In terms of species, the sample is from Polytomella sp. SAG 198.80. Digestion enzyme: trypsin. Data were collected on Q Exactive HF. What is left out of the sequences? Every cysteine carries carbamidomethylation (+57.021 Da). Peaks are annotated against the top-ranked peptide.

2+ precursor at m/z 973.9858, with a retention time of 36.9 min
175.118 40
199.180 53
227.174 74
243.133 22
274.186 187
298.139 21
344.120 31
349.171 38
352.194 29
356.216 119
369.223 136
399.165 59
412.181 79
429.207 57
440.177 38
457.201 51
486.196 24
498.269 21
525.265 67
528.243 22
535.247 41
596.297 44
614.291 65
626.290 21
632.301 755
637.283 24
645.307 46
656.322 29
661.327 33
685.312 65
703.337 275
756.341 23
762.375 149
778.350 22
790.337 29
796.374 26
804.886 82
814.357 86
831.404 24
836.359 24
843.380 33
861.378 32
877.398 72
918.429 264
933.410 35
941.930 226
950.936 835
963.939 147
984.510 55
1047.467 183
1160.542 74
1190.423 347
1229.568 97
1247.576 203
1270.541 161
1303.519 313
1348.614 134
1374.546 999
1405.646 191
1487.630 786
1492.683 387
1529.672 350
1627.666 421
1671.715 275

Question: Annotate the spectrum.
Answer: a2 = 199.180 | b2 = 227.174 | y3 = 349.171 | b3 = 356.216 | PWD internal = 399.165 | PWDS internal = 486.196 | y4 = 535.247 | y5-H2O = 614.291 | y5 = 632.301 | y6 = 703.337 | y15++ = 796.374 | y7-NH3 = 814.357 | y7 = 831.404 | y8 = 918.429 | y9 = 1047.467 | y10 = 1160.542 | y11-H2O = 1229.568 | y11 = 1247.576 | y12 = 1348.614 | y13 = 1405.646 | y14 = 1492.683

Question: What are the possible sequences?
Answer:
1) ILEVSGTSLESQAPWDSK | almost certain

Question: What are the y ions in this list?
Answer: y3, y4, y5, y6, y7, y8, y9, y10, y11, y12, y13, y14 and y15.

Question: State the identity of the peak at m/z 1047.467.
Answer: m/z 1047.467: y9, the last 9 residues (ESQAPWDSK), charge 1+.

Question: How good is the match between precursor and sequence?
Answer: The theoretical m/z is 973.9889, which gives an error of -3.2 ppm.

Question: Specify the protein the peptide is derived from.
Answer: Phosphoribosylformylglycinamidine cyclo-ligase (PPAR00522_LOCUS17058, A0A7S0VJZ2, Polytomella parva), residues 222 to 239.